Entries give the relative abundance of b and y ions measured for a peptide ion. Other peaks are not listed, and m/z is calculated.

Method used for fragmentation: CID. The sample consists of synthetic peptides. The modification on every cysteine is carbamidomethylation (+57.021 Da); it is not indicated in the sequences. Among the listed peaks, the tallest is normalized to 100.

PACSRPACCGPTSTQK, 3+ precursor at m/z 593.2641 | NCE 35
169.097	1	b2
232.129	1	y4²⁺
275.171	3	y2
282.653	1	y5²⁺
286.634	2	b5²⁺
329.128	5	b3
331.179	3	y6²⁺
335.160	1	b6²⁺
359.690	2	y7²⁺
370.679	2	b7²⁺
376.219	1	y3
416.160	1	b4
450.694	4	b8²⁺
463.251	4	y4
519.721	4	y9²⁺
530.710	2	b9²⁺
559.220	5	b10²⁺
564.299	5	y5
572.261	10	b5
603.766	1	y11²⁺
607.747	1	b11²⁺
658.271	6	b12²⁺
661.352	5	y6
669.314	1	b6
701.787	2	b13²⁺
718.373	8	y7
725.332	27	y13²⁺
740.351	3	b7
752.310	4	b14²⁺
805.348	100	y14²⁺
816.340	5	b15²⁺
840.866	54	y15²⁺
878.404	3	y8
900.381	1	b8
1038.434	2	y9
1060.412	1	b9
1117.434	1	b10
1206.524	2	y11
1315.534	1	b12
1402.566	1	b13

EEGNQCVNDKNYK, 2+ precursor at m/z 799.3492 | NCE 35
259.092	1	b2
310.176	10	y2
316.114	1	b3
424.219	16	y3
430.157	3	b4
552.314	44	y4
558.215	5	b5
584.774	3	y9²⁺
641.796	12	y10²⁺
644.765	2	b11²⁺
667.341	13	y5
670.307	91	y11²⁺
718.246	2	b6
726.296	17	b12²⁺
734.828	30	y12²⁺
781.384	100	y6
817.315	4	b7
880.452	15	y7
931.357	2	b8
1040.483	29	y8
1046.384	21	b9
1168.542	6	y9
1174.479	4	b10
1282.584	2	y10
1288.522	3	b11
1339.606	3	y11
1451.586	8	b12

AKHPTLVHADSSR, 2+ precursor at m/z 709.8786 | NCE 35
200.139	1	b2
262.151	1	y2
324.695	1	b6²⁺
337.198	8	b3
349.183	8	y3
464.210	1	y4
493.257	1	y9²⁺
535.247	4	y5
535.299	4	b5
541.783	10	y10²⁺
610.313	29	y11²⁺
648.383	3	b6
672.306	11	y6
674.360	4	y12²⁺
747.451	3	b7
771.374	9	y7
884.458	4	y8
884.510	4	b8
955.547	2	b9
985.506	8	y9
1070.574	11	b10
1082.559	100	y10
1219.618	4	y11

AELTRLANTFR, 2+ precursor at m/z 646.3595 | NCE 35
201.087	3	b2
286.164	1	b5²⁺
314.171	2	b3
322.187	3	y2
361.203	1	y6²⁺
378.224	1	b7²⁺
415.219	2	b4
423.235	4	y3
435.246	1	b8²⁺
439.254	3	y7²⁺
485.769	1	b9²⁺
489.778	4	y8²⁺
537.278	16	y4
546.320	100	y9²⁺
559.304	1	b10²⁺
571.320	9	b5
608.315	19	y5
610.841	2	y10²⁺
684.404	3	b6
721.399	25	y6
755.441	8	b7
869.484	8	b8
877.500	1	y7
970.532	9	b9
978.548	1	y8
1091.632	1	y9
1117.600	16	b10

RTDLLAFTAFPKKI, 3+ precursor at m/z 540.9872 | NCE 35
187.095	1	b3²⁺
194.650	1	y3²⁺
243.176	4	y4²⁺
243.637	4	b4²⁺
258.156	1	b2
260.197	12	y2
300.179	3	b5²⁺
316.710	7	y5²⁺
335.698	7	b6²⁺
352.229	5	y6²⁺
373.183	13	b3
388.292	6	y3
402.753	22	y7²⁺
409.232	8	b7²⁺
459.756	28	b8²⁺
485.345	54	y4
486.267	73	b4
495.274	4	b9²⁺
511.805	7	y9²⁺
568.347	2	y10²⁺
568.809	2	b10²⁺
599.351	46	b5
617.335	1	b11²⁺
624.889	5	y11²⁺
632.413	49	y5
670.388	100	b6
681.382	2	b12²⁺
682.403	2	y12²⁺
703.450	42	y6
732.927	2	y13²⁺
745.430	56	b13²⁺
804.498	34	y7
817.457	38	b7
918.504	7	b8
951.566	10	y8
989.541	17	b9
1022.603	4	y9
1135.687	1	y10
1136.610	14	b10
1233.663	1	b11
1361.758	1	b12
1363.798	1	y12

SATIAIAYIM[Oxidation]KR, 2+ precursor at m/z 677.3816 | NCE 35
260.124	8	b3
303.214	4	y2
373.208	4	b4
399.221	6	y6²⁺
444.245	16	b5
450.249	11	y3
455.763	3	y7²⁺
491.281	15	y8²⁺
547.823	20	y9²⁺
557.329	7	b6
563.333	23	y4
590.326	5	b11²⁺
598.347	28	y10²⁺
628.366	5	b7
633.866	4	y11²⁺
726.397	56	y5
791.430	6	b8
797.434	100	y6
904.514	4	b9
910.518	61	y7
981.555	52	y8
1051.549	2	b10
1094.639	7	y9
1179.644	1	b11
1195.687	2	y10

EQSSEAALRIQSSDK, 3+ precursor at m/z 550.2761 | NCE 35
147.113	1	y1
175.090	1	y3²⁺
218.606	1	y4²⁺
258.108	1	b2
262.140	1	y2
339.177	1	y6²⁺
345.140	1	b3
349.172	1	y3
417.227	18	y7²⁺
432.173	2	b4
436.204	6	y4
473.769	30	y8²⁺
486.741	1	b9²⁺
509.288	21	y9²⁺
543.283	1	b10²⁺
544.807	47	y10²⁺
561.215	1	b5
564.262	5	y5
607.312	1	b11²⁺
609.328	32	y11²⁺
652.844	37	y12²⁺
677.346	8	y6
694.344	1	b13²⁺
696.360	100	y13²⁺
703.289	10	b7
751.858	2	b14²⁺
760.389	1	y14²⁺
816.373	1	b8
833.448	1	y7
946.532	1	y8
972.474	1	b9